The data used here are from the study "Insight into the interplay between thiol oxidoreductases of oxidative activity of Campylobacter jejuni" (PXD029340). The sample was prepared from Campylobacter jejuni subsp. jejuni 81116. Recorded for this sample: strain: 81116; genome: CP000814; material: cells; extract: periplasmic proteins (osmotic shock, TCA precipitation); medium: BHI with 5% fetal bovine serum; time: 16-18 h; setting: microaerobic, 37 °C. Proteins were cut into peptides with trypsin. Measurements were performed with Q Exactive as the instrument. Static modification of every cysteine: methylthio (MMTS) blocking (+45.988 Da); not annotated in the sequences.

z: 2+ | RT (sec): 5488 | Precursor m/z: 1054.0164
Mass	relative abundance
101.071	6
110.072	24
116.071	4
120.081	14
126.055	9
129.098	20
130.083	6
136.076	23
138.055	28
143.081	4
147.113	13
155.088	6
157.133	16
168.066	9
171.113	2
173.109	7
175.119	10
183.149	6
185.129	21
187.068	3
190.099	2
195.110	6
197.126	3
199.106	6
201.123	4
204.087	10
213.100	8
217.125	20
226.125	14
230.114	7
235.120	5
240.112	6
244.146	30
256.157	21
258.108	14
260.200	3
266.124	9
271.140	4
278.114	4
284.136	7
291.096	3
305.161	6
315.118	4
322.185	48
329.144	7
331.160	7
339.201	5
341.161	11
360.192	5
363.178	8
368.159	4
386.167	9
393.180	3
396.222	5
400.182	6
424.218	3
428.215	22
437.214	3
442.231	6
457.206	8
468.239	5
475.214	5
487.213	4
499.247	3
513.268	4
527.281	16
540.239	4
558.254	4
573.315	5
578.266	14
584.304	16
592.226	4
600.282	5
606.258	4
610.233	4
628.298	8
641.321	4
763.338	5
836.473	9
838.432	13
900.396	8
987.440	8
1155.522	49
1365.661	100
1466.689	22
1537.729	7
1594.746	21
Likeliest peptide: AIAADAGATPLPASHYYDFR
Assignment confidence: 0.99
Mods: none; Chemical formula: C96H139N25O29; Calculated mass: 2106.0171 Da; Precursor mass error: +0.6 ppm; Matched intensity: 48%; Residues the ladder does not order: A1-I2, A3-D5, P10-L11, P12-A13
Matched peaks:
175.119  y1
322.185  y2
437.214  y3
600.282  y4
763.338  y5
900.396  y6
987.440  y7
1155.522  y9
1365.661  y11
1466.689  y12
1537.729  y13
1594.746  y14
185.129  b2
442.231  b5
513.268  b6
641.321  b8
305.161  y2-NH3
424.218  b5-H2O
157.133  a2
143.081  int AA
171.113  int TP-CO
199.106  int TP
230.114  int GAT
258.108  int AAD
329.144  int AADA
110.072  immonium H
120.081  immonium F
136.076  immonium Y